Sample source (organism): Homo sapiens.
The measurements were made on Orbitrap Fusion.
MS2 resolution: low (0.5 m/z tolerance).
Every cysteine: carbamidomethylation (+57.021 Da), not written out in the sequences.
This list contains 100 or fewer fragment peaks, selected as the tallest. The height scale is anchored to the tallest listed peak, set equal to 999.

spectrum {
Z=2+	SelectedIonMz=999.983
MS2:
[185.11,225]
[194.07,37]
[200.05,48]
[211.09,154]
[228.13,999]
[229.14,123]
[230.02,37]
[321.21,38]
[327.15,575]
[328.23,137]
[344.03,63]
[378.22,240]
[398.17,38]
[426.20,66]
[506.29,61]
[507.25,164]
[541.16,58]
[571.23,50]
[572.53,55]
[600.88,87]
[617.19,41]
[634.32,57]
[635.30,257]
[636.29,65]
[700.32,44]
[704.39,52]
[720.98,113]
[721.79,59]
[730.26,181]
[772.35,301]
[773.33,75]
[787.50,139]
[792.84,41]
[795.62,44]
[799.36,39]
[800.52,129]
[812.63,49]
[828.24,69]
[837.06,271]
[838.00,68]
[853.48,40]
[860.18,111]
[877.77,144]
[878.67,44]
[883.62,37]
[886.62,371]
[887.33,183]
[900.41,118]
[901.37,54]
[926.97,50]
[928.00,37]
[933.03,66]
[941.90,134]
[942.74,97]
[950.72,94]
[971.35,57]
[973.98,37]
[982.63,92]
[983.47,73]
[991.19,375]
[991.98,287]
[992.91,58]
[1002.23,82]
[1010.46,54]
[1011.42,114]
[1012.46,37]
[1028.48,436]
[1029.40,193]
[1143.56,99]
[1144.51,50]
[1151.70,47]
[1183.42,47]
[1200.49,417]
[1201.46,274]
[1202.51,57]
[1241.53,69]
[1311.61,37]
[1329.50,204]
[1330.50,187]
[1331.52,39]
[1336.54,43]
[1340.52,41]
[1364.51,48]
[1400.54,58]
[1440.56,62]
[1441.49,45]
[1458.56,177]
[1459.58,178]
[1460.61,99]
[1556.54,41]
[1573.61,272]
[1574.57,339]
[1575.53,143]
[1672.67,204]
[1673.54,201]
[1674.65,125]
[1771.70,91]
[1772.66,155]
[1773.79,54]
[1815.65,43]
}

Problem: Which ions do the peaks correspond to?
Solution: 185.11: y1 +R[+10.0083], 321.21: y2 +K[+8.0142], 378.22: y3 +G, 507.25: y4 +E, 635.30: y5 +Q, 772.35: y6 +H, 900.41: y7 +Q, 1028.48: y8 +Q, 1143.56: y9 +D, 1200.49: y10 +G, 600.88: y10²⁺, 1329.50: y11 +E, 1458.56: y12 +E, 730.26: y12²⁺, 1573.61: y13 +D, 787.50: y13²⁺, 1672.67: y14 +V, 837.06: y14²⁺, 1771.70: y15 +V, 886.62: y15²⁺, 950.72: y16²⁺ +Q, 228.13: b2 +VQ, 327.15: b3 +V, 426.20: b4 +V, 541.16: b5 +D, 799.36: b7 +EE, 971.35: b9 +GD, 1364.51: b12 +QQH, 1010.46: y8-H2O, 1011.42: y8-NH3, 1183.42: y10-NH3, 1311.61: y11-H2O, 1440.56: y12-H2O, 720.98: y12-H2O²⁺, 1556.54: y13-NH3, 211.09: b2-NH3, 200.05: a2, 398.17: a4, 1336.54: a12, 991.19: p-H2O²⁺, 636.29: y5+i, 773.33: y6+i, 901.37: y7+i, 1012.46: y8-NH3+i, 1029.40: y8+i, 1144.51: y9+i, 1201.46: y10+i, 1330.50: y11+i, 1441.49: y12-H2O+i, 1459.58: y12+i, 1673.54: y14+i

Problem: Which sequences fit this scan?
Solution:
1. VQVVDEEGDQQHQEGK[+8.0142]R[+10.0083]: 99%